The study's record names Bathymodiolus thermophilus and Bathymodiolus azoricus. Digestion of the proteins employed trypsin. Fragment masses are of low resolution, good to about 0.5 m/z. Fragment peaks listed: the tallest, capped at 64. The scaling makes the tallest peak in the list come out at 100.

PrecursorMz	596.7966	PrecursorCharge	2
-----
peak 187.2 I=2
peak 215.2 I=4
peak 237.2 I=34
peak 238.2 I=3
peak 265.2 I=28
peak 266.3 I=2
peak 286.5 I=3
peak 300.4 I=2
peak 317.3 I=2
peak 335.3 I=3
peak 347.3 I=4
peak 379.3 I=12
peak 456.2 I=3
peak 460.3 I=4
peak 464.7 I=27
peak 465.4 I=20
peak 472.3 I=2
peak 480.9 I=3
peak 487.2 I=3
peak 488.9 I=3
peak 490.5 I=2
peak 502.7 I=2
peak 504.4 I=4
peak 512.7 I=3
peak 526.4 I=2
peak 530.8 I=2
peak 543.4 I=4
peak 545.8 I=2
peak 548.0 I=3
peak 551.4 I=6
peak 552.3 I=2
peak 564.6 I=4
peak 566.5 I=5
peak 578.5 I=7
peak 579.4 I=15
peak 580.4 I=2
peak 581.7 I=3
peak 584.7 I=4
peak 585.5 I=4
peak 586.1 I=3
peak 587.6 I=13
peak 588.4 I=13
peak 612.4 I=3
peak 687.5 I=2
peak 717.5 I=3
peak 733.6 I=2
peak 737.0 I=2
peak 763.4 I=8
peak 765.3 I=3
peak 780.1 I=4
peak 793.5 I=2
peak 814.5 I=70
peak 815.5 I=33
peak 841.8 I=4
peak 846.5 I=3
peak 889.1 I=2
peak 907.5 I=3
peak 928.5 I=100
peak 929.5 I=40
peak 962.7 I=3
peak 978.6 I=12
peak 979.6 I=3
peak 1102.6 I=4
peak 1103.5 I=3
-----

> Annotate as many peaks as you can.
237.2 [a(2)]; 265.2 [b(2)]; 347.3 [y(3)]; 379.3 [b(3)]; 460.3 [y(4)]; 464.7 [y(8)++]; 587.6 [prec-H2O++]; 717.5 [y(6)]; 814.5 [y(7)]; 815.5 [y(7) isotope]; 846.5 [b(7)]; 928.5 [y(8)]; 929.5 [y(8) isotope]

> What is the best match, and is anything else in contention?
TYNPEQIEAK
Reliability: 0.99
Alternative assignments: n/a

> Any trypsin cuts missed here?
None were missed.

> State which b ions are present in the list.
b2, b3 and b7.